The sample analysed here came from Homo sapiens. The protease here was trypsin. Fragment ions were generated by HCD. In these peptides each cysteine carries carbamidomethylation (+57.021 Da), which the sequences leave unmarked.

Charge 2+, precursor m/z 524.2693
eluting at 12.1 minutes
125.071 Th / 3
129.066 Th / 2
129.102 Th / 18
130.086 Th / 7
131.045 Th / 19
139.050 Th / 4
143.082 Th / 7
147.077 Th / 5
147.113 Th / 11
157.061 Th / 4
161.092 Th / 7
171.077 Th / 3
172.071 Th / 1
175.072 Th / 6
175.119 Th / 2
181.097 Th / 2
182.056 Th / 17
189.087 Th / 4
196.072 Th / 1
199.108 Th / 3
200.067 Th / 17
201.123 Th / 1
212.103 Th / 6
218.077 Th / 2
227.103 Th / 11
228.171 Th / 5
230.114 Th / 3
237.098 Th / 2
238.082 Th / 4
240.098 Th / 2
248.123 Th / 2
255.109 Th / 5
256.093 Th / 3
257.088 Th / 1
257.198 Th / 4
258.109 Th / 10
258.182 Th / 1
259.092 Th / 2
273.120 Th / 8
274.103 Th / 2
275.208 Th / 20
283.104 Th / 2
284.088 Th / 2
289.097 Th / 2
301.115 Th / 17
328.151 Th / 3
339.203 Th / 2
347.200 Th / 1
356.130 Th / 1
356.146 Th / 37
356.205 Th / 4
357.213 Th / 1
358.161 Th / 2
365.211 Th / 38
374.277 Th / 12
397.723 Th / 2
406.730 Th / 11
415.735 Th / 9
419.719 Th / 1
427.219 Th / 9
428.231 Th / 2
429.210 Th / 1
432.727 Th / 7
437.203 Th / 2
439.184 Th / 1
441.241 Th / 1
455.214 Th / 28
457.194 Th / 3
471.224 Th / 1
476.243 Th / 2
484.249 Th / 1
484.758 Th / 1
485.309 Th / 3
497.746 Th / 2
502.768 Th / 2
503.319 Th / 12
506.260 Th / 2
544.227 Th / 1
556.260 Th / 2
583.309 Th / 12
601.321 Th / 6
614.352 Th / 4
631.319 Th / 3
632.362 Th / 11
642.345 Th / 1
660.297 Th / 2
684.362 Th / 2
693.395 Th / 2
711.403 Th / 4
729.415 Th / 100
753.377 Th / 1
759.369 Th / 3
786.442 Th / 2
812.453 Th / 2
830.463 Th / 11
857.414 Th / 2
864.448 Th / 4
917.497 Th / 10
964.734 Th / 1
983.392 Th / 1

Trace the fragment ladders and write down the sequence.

The 2+ precursor ion, m/z 524.2693, has neutral mass 1046.524 Da.

With water plus a proton (19.018) as the starting point, the y ladder from the C-terminus reads:
y1 147.113: +128.095 = K
y2 275.208: +128.095 = K
y3 374.277: +99.069 = V
y4 503.319: +129.042 = E
y5 632.362: +129.043 = E
y6 729.415: +97.053 = P
y7 830.463: +101.048 = T
y8 917.497: +87.034 = S
Difference between MH+ and the last y ion: 130.03 = S with the terminal +43.01

We read the b series from the N-terminus, starting from a proton (1.007):
b1 131.045: +130.038 = S with the terminal +43.01
b2 218.077: +87.032 = S

The peptide in the match is [Carbamyl]-SSTPEEVKK, at 1046.524 Da by calculation.

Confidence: confident
Interpreted peaks:
y1: 147.113
y2: 275.208
y3: 374.277
y4: 503.319
y5: 632.362
y6: 729.415
y6++: 365.211
y7: 830.463
y7++: 415.735
y8: 917.497
b1: 131.045
b2: 218.077
y1-H2O: 129.102
y1-NH3: 130.086
y2-H2O: 257.198
y2-NH3: 258.182
y4-H2O: 485.309
y5-H2O: 614.352
y6-H2O: 711.403
y6-H2O++: 356.205
y7-H2O: 812.453
y7-H2O++: 406.730
b2-H2O: 200.067
b3-H2O: 301.115
internal ST-CO: 161.092
internal ST-H2O: 171.077
internal TP-H2O: 181.097
internal ST: 189.087
internal TP: 199.108
internal PE: 227.103
internal VK: 228.171
internal EE: 259.092
internal TPE: 328.151
internal EVK-H2O: 339.203
internal PEE: 356.146
internal EVK: 357.213
internal EEV: 358.161
internal PEEV: 455.214
internal TPEE: 457.194
internal PEEVK: 583.309